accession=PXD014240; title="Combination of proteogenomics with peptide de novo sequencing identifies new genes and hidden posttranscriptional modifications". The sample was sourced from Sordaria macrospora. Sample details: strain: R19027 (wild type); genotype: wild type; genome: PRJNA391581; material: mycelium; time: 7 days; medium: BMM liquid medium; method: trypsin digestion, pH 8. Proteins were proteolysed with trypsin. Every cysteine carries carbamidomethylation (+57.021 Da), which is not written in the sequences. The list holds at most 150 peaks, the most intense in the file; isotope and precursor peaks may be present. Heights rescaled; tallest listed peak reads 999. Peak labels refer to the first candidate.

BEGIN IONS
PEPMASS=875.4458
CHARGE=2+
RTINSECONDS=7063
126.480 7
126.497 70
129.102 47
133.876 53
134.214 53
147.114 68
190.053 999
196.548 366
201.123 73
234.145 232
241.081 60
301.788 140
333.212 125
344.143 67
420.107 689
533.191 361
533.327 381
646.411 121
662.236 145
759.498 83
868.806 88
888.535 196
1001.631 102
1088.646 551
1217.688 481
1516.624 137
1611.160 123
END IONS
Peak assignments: y1-H2O+ at 129.102, y1+ at 147.114, b1+ at 190.053, internal-SL at 201.123, y2+ at 234.145, b2-CH4SO+ at 241.081, y3+ at 333.212, internal-DDL at 344.143, b3+ at 420.107, b4+ at 533.191, y5+ at 533.327, y6+ at 646.411, b5+ at 662.236, y7+ at 759.498, y8+ at 888.535, y9+ at 1001.631, y10+ at 1088.646, y11+ at 1217.688
Potential peptides: {"(ac)-M(ox)DDLESLELLSLVSK": "99%"}
Modifications: acetylation on the N-terminus and oxidation on M1
Calculated monoisotopic mass: 1748.8754 Da
Error: +0.9 ppm
Explained intensity: 82%
Bond coverage: 12 of 14
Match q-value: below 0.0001
Source protein: RNA helicase (SMACR_01032, A0A8S8ZTP3)
Observed mass: 1748.877 Da